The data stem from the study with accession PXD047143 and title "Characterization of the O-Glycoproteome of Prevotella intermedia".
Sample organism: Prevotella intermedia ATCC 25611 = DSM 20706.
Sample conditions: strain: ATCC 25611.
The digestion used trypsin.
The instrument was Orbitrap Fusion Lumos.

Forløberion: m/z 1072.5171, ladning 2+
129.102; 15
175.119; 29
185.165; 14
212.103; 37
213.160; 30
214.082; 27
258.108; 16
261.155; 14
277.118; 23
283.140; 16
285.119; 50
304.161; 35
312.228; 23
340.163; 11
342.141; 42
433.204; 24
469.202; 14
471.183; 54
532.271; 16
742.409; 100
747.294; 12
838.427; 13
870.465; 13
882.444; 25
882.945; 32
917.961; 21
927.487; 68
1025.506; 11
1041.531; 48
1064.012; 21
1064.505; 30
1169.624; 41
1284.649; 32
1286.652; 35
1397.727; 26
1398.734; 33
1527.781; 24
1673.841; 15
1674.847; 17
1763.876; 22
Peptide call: [Formyl]-NAAGEFELDKNGQPIVEER (0.90)
Chemical formula: C91H142N26O34
Calculated monoisotopic mass: 2143.0182 Da
Precursor error: +0.7 ppm
Precursor neutral mass: 2143.020 Da
Order not fixed by the main ion series: N1-A2, F6-E7, P14-I15
Ion assignments:
175.119,y(1)
185.165,int. IV-CO
213.160,int. IV
214.082,b(2)
258.108,int. AGE
277.118,int. EF
283.140,int. GQP
285.119,b(3)
304.161,y(2)
342.141,b(4)
433.204,y(3)
471.183,b(5)
532.271,y(4)
742.409,y(6)
747.294,b(7)
870.465,y(7)
927.487,y(8)
1041.531,y(9)
1169.624,y(10)
1284.649,y(11)
1397.727,y(12)
1398.734,y(12) iso1
1673.841,y(14)
1674.847,y(14) iso1